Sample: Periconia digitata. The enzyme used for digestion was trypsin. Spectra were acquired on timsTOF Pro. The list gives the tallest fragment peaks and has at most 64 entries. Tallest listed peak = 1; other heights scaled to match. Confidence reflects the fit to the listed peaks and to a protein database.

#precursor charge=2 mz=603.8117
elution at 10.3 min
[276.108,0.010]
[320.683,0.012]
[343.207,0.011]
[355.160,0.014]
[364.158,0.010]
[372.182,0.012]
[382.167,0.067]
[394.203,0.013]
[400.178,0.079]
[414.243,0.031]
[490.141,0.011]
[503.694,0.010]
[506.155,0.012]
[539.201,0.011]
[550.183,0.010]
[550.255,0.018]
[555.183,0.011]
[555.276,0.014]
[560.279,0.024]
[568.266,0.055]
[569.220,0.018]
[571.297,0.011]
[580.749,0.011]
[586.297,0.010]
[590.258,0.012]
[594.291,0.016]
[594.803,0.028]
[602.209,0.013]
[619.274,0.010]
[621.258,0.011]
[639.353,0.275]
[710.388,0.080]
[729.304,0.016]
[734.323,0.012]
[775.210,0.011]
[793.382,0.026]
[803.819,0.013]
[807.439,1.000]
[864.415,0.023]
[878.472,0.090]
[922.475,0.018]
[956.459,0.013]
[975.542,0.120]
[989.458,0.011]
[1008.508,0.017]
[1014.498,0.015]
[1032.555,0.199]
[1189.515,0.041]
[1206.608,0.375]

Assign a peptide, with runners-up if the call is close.
- SSGPAPAPQAPAR: 99%

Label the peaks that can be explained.
343.207,y3
372.182,a5
382.167,b5-H2O
394.203,int. PAPQ
400.178,b5
414.243,y4
550.255,b7-H2O
568.266,b7
594.803,precursor-H2O++
639.353,y6
710.388,y7
793.382,b9
807.439,y8
864.415,b10
878.472,y9
975.542,y10
1014.498,b12-H2O
1032.555,y11
1206.608,precursor

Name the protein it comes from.
PhoD-like phosphatase domain-containing protein (PDIGIT_LOCUS2049, A0A9W4U7C8), residues 239 to 251.